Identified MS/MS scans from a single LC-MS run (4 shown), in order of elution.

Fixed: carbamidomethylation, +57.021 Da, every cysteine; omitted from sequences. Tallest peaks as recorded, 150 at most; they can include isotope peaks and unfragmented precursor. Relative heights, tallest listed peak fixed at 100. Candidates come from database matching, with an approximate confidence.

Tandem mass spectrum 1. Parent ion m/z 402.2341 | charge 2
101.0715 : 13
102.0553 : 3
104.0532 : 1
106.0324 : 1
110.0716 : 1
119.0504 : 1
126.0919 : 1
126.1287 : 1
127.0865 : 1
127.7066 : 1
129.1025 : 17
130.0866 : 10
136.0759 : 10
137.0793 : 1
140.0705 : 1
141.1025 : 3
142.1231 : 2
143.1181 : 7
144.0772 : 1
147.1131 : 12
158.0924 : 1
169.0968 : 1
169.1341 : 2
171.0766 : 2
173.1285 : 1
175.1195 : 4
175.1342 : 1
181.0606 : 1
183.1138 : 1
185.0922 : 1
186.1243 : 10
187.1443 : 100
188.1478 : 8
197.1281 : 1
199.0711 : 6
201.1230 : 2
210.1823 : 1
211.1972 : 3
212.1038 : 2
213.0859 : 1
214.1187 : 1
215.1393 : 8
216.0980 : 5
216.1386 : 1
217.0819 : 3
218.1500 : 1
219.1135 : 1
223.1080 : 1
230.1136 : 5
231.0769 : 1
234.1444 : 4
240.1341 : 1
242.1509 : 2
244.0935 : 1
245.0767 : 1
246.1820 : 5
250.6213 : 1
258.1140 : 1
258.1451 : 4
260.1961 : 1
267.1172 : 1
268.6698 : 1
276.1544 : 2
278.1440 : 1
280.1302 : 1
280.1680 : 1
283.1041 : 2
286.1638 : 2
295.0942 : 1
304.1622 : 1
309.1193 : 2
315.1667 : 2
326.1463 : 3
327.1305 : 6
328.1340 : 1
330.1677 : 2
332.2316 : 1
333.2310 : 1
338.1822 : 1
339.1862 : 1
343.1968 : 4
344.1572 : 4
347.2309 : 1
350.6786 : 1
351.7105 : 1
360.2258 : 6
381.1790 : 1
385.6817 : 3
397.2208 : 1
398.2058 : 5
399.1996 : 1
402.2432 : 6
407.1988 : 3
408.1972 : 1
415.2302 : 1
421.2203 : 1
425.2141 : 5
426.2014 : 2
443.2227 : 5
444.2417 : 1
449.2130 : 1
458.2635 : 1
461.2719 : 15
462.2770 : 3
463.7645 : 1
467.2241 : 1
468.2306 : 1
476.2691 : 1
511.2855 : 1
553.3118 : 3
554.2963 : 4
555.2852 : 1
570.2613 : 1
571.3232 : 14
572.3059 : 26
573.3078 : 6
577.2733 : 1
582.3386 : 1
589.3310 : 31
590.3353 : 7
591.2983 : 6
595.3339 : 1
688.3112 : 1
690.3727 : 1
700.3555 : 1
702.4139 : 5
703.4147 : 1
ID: TLQTNVK 0.99
Molecular formula: C34H62N10O12; Error: -1.5 ppm; Protein's organism: Clostridioides difficile
Peak labels:
147.1131,y1 +K
246.1820,y2 +V
360.2258,y3 +N
461.2719,y4 +T
589.3310,y5 +Q
702.4139,y6 +L
351.7105,y6²⁺
215.1393,b2 +TL
343.1968,b3 +Q
444.2417,b4 +T
129.1025,y1-H2O
130.0866,y1-NH3
571.3232,y5-H2O
572.3059,y5-NH3
286.1638,y5-H2O²⁺
197.1281,b2-H2O
187.1443,a2
186.1243,internal NV-CO
212.1038,internal QT-H2O
214.1187,internal NV
216.0980,internal TN
230.1136,internal QT
242.1509,internal LQ
315.1667,internal TNV
326.1463,internal QTN-H2O
344.1572,internal QTN
443.2227,internal QTNV
101.0715,immonium Q
188.1478,a2 13C
462.2770,y4 13C
573.3078,y5-NH3 13C
590.3353,y5 13C
703.4147,y6 13C

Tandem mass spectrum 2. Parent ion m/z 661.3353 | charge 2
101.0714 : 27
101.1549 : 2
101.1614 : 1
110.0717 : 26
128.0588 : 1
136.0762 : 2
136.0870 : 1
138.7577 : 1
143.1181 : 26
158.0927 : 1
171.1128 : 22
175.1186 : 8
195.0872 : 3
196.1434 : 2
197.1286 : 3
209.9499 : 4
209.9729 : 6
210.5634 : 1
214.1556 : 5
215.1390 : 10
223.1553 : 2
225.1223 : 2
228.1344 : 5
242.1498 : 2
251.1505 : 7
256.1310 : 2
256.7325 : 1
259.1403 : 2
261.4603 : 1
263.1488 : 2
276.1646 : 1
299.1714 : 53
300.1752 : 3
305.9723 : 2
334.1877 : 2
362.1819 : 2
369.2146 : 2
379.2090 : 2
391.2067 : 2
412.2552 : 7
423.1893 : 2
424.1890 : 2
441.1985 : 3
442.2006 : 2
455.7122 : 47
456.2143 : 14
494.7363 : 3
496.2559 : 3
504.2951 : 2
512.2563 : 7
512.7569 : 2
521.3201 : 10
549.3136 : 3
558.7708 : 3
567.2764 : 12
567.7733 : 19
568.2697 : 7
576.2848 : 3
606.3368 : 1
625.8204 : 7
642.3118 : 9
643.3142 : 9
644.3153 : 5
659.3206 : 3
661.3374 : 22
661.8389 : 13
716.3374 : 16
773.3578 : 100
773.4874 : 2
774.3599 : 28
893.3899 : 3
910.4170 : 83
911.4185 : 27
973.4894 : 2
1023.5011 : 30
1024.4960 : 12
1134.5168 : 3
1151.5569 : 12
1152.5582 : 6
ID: AVQLHGGYGYTR 0.99
Molecular formula: C59H88N18O17; Error: -1.1 ppm; Protein's organism: Clostridioides difficile
Peak labels:
175.1186,y1 +R
276.1646,y2 +T
496.2559,y4 +GY
659.3206,y5 +Y
716.3374,y6 +G
773.3578,y7 +G
910.4170,y8 +H
455.7122,y8²⁺
1023.5011,y9 +L
512.2563,y9²⁺
1151.5569,y10 +Q
576.2848,y10²⁺
625.8204,y11²⁺ +V
171.1128,b2 +AV
299.1714,b3 +Q
412.2552,b4 +L
549.3136,b5 +H
606.3368,b6 +G
158.0927,y1-NH3
259.1403,y2-NH3
893.3899,y8-NH3
567.2764,y10-H2O²⁺
567.7733,y10-NH3²⁺
143.1181,a2
521.3201,a5
661.3374,precursor²⁺
195.0872,internal HG
214.1556,internal QL-CO
223.1553,internal LH-CO
228.1344,internal VQ
242.1498,internal QL
251.1505,internal LH
379.2090,internal QLH
101.0714,immonium Q
110.0717,immonium H
136.0762,immonium Y
300.1752,b3 13C
456.2143,y8²⁺ 13C
512.7569,y9²⁺ 13C
568.2697,y10-NH3²⁺ 13C
661.8389,precursor²⁺ 13C
774.3599,y7 13C
911.4185,y8 13C
1024.4960,y9 13C
1152.5582,y10 13C

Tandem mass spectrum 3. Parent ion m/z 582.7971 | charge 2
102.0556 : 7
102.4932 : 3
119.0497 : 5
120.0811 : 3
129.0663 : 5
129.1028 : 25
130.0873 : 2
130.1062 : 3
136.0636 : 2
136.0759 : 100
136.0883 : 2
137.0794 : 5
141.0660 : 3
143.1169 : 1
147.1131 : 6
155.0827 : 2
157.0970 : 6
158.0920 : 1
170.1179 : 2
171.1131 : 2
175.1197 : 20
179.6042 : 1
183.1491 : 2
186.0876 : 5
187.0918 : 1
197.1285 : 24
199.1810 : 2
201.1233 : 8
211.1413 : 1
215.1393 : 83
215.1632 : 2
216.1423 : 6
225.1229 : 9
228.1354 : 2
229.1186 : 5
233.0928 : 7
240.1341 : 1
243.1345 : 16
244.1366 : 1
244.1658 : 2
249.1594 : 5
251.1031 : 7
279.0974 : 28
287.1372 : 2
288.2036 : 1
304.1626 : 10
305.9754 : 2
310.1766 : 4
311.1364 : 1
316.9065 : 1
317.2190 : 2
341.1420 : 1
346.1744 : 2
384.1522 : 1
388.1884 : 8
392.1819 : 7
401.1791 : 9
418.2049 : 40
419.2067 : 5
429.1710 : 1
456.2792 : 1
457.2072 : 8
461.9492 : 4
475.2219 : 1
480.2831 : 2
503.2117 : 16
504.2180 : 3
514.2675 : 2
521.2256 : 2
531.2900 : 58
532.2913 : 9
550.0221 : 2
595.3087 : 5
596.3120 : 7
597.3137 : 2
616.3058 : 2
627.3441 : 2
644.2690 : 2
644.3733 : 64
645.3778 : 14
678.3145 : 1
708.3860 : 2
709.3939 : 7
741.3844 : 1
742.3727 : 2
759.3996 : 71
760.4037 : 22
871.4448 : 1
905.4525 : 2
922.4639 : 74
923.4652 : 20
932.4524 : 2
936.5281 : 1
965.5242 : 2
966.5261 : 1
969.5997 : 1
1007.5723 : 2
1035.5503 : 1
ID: ELYDLINER 0.99
Molecular formula: C51H81N13O18; Error: -2.2 ppm; Protein's organism: Clostridioides difficile
Peak labels:
175.1197,y1 +R
304.1626,y2 +E
418.2049,y3 +N
531.2900,y4 +I
644.3733,y5 +L
759.3996,y6 +D
922.4639,y7 +Y
1035.5503,y8 +L
243.1345,b2 +EL
521.2256,b4 +YD
158.0920,y1-NH3
287.1372,y2-NH3
401.1791,y3-NH3
514.2675,y4-NH3
627.3441,y5-NH3
741.3844,y6-H2O
742.3727,y6-NH3
225.1229,b2-H2O
388.1884,b3-H2O
503.2117,b4-H2O
102.0556,a1
215.1393,a2
201.1233,internal DL-CO
228.1354,internal IN
229.1186,internal DL
251.1031,internal YD-CO
279.0974,internal YD
392.1819,internal LYD
136.0759,immonium Y
137.0794,immonium Y 13C
216.1423,a2 13C
244.1366,b2 13C
419.2067,y3 13C
504.2180,b4-H2O 13C
532.2913,y4 13C
645.3778,y5 13C
760.4037,y6 13C
923.4652,y7 13C

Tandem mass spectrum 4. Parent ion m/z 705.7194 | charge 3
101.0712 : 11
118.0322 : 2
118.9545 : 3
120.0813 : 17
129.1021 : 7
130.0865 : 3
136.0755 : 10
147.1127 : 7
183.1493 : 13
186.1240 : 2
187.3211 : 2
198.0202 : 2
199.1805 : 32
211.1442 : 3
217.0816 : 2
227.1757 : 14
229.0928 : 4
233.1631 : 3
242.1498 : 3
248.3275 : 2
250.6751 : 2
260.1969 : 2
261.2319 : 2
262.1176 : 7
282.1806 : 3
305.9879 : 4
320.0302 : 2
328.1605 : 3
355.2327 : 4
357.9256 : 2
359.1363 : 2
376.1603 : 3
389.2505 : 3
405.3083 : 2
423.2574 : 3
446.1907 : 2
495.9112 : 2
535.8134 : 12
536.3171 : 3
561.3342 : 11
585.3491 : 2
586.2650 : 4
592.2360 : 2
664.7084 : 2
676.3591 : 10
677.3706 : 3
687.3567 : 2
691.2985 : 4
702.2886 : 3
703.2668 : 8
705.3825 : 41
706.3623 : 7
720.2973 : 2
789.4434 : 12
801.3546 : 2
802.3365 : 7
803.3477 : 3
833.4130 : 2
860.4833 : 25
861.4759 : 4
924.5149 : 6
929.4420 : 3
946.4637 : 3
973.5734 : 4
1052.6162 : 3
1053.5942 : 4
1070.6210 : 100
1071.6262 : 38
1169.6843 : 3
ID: LLQSEFNNVPIALDTANKK 0.99
Molecular formula: C94H155N25O30; Error: -0.4 ppm; Protein's organism: Clostridioides difficile
Peak labels:
147.1127,y1 +K
389.2505,y3 +NK
561.3342,y5 +TA
676.3591,y6 +D
789.4434,y7 +L
860.4833,y8 +A
973.5734,y9 +I
1070.6210,y10 +P
535.8134,y10²⁺
1169.6843,y11 +V
585.3491,y11²⁺
227.1757,b2 +LL
355.2327,b3 +Q
946.4637,b8
129.1021,y1-H2O
130.0865,y1-NH3
1052.6162,y10-H2O
1053.5942,y10-NH3
929.4420,b8-NH3
199.1805,a2
183.1493,internal PI-CO
211.1442,internal PI
217.0816,internal SE
229.0928,internal NN
242.1498,internal LQ
262.1176,internal FN
282.1806,internal PIA
328.1605,internal NNV
376.1603,internal FNN
101.0712,immonium Q
120.0813,immonium F
536.3171,y10²⁺ 13C
1071.6262,y10 13C

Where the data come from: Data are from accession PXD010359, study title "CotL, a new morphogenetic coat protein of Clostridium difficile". This one is from Clostridioides difficile 630. Conditions of this sample: strain: 630; material: spores; extract: total spore proteins, urea 8 M. The protein sample was treated with trypsin for digestion. Spectra from Q Exactive HF, fragmentation method HCD.